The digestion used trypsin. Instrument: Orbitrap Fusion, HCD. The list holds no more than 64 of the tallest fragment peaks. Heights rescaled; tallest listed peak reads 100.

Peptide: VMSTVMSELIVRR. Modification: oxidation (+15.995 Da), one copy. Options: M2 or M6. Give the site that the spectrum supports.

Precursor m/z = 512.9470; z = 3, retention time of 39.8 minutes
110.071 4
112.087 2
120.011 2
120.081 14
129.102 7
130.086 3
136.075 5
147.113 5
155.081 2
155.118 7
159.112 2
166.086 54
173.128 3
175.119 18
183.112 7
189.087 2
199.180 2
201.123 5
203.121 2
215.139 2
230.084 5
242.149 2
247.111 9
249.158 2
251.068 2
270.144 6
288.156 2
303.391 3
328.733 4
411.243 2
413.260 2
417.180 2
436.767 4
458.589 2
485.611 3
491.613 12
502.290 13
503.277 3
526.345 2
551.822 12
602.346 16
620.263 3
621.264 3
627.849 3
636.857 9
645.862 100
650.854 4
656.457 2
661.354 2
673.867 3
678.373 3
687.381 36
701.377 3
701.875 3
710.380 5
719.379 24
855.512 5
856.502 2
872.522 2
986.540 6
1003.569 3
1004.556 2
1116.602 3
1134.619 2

The evidence from y8 2+ at 502.290, y10 2+ at 602.346 and y11 2+ at 645.862 fits M2 and not M6. The site turns out to be M2: VM[Oxidation]STVMSELIVRR.

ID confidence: 0.99
Fragment annotation: 112.087 [Imm-R-NH3]; 173.128 [TV-CO internal]; 175.119 [y1]; 183.112 [b2-CH4SO]; 189.087 [ST internal]; 201.123 [TV internal]; 247.111 [b2]; 270.144 [b3-CH4SO]; 288.156 [STV internal]; 328.733 [y5 2+]; 413.260 [y3-NH3]; 417.180 [b4-H2O]; 436.767 [y7 2+]; 491.613 [p-CH4SO 3+]; 502.290 [y8 2+]; 526.345 [y4-NH3]; 551.822 [y9 2+]; 602.346 [y10 2+]; 636.857 [y11-H2O 2+]; 645.862 [y11 2+]; 656.457 [y5]; 687.381 [y12-CH4SO 2+]; 710.380 [y12-H2O 2+]; 719.379 [y12 2+]; 855.512 [y7-NH3]; 872.522 [y7]; 986.540 [y8-NH3]; 1003.569 [y8]